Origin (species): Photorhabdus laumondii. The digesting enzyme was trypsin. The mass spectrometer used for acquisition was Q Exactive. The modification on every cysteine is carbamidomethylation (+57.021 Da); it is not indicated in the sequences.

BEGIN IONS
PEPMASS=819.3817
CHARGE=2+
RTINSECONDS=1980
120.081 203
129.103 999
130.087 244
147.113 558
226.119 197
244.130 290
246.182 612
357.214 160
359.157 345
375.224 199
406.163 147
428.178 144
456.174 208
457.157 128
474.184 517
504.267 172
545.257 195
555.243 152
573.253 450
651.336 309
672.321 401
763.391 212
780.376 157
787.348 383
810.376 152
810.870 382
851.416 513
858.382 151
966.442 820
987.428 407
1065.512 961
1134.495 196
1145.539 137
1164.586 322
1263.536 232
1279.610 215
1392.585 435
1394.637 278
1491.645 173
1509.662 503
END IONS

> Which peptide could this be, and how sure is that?
KDDDVVDAEFEEVK (confidence 99%)

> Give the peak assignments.
F immonium = 120.08, y1-H2O = 129.10, y1-NH3 = 130.09, y1 = 147.11, b2-H2O = 226.12, b2 = 244.13, y2 = 246.18, y3-H2O = 357.21, b3 = 359.16, y3 = 375.22, internal-EFE = 406.16, b4-H2O = 456.17, b4-NH3 = 457.16, b4 = 474.18, y4 = 504.27, a5 = 545.26, b5-H2O = 555.24, b5 = 573.25, y5 = 651.34, b6 = 672.32, y6 = 780.38, b7 = 787.35, precursor-H2O++ = 810.38, precursor-NH3++ = 810.87, y7 = 851.42, b8 = 858.38, y8 = 966.44, b9 = 987.43, y9 = 1065.51, b10 = 1134.50, y10 = 1164.59, b11 = 1263.54, y11 = 1279.61, b12 = 1392.59, y12 = 1394.64, b13 = 1491.65, y13 = 1509.66